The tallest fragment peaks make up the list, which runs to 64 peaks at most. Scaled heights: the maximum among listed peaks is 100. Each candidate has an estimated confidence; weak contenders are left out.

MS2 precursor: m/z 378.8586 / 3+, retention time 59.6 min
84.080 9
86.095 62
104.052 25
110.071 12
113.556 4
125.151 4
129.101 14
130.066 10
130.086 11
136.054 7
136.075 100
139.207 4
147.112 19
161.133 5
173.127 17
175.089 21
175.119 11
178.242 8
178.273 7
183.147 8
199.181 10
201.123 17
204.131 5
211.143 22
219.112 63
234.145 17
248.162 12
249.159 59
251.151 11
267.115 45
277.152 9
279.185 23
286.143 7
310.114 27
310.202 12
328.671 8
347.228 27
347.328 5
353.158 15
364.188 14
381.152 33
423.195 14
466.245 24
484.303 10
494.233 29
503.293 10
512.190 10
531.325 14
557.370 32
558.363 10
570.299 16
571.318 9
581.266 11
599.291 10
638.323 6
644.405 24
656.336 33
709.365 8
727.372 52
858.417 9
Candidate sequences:
1) LYMAGDHISK: 99%
Formula: C50H79N13O15S
Theoretical neutral mass: 1133.5539 Da
Mass error: +0.0 ppm
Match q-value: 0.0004
Residues whose order the peaks leave open: L1-Y2, G5-H7
What each peak is: y1 = 147.112 | y2 = 234.145 | y3 = 347.228 | y6 = 656.336 | y6(2+) = 328.671 | y7 = 727.372 | y7(2+) = 364.188 | y8 = 858.417 | b2 = 277.152 | y1-18 = 129.101 | y1-17 = 130.086 | y6-18 = 638.323 | y7-18 = 709.365 | a2 = 249.159 | internal-IS-28 = 173.127 | internal-IS = 201.123 | internal-HI = 251.151 | internal-GDH = 310.114 | internal-AGDH = 381.152 | internal-GDHI = 423.195 | imm. K-17 = 84.080 | imm. L/I = 86.095 | imm. M = 104.052 | imm. H = 110.071 | imm. Y = 136.075

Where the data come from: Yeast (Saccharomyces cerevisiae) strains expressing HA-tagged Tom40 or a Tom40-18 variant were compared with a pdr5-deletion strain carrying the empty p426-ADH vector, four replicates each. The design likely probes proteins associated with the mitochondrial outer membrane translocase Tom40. Conditions of this sample: organism: Saccharomyces cerevisiae. Digest: trypsin. The data were collected using HCD fragmentation.